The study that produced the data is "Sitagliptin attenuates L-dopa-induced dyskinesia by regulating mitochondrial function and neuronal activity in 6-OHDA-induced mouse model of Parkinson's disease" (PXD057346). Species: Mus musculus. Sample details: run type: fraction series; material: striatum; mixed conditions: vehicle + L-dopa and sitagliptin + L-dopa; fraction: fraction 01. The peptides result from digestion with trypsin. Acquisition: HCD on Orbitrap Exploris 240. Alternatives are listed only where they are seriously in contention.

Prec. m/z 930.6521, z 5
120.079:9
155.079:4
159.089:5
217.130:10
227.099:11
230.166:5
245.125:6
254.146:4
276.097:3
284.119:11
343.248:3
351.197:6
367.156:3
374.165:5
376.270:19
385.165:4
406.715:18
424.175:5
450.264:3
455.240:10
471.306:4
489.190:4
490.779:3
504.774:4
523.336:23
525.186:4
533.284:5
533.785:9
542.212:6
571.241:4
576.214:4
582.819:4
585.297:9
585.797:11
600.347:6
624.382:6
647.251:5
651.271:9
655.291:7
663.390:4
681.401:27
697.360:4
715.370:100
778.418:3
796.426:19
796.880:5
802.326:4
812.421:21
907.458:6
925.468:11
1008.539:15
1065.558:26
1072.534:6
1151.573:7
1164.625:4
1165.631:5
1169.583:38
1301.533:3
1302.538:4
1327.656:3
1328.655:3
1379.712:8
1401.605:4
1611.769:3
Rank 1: (tmt)-LQEDPPVGVSGAPSENNIM(ox)QWNAVIFGPEGTPFEDGTFK(tmt) (confidence 90%)
PTMs: a TMT 6/10/11-plex tag on the N-terminus, oxidation on M19 and a TMT 6/10/11-plex tag on K39
Molecular formula: C203[13C]8H316N48[15N]2O66S
Precursor mass error: -12.8 ppm
Intensity explained: 83%
Protein match: Ubiquitin-conjugating enzyme E2 B (Ube2b, P63147)
Residues: 16-54
Taxon: Mus musculus
Order not shown by the fragments: P6-V7, S10-A12, P13-E29, G30-T31
Peak labels:
376.27 y1+
523.34 y2+
624.38 y3+
681.40 y4+
796.43 y5+
925.47 y6+
1072.53 y7+
1169.58 y8+
585.30 y8++
1327.66 y10+
343.25 b1+
471.31 b2+
600.35 b3+
715.37 b4+
812.42 b5+
1008.54 b7+
1065.56 b8+
1164.63 b9+
1379.71 b12+
663.39 y4-H2O+
778.42 y5-H2O+
907.46 y6-H2O+
1151.57 y8-H2O+
796.88 y13-H2O++
697.36 b4-H2O+
155.08 internal-GP
217.13 internal-PF-CO
227.10 internal-PE
245.13 internal-PF
254.15 internal-PVG
276.10 internal-M(ox)Q
284.12 internal-GPE
351.20 internal-PPVG
374.17 internal-PFE
385.17 internal-APSE
450.26 internal-PPVGV
489.19 internal-PFED
542.21 internal-PSENN
576.21 internal-M(ox)QWN
655.29 internal-PSENNI
120.08 F immonium
159.09 W immonium
230.17 cleaved tag
585.80 y8++ isotope
1165.63 b9+ isotope
1328.66 y10+ isotope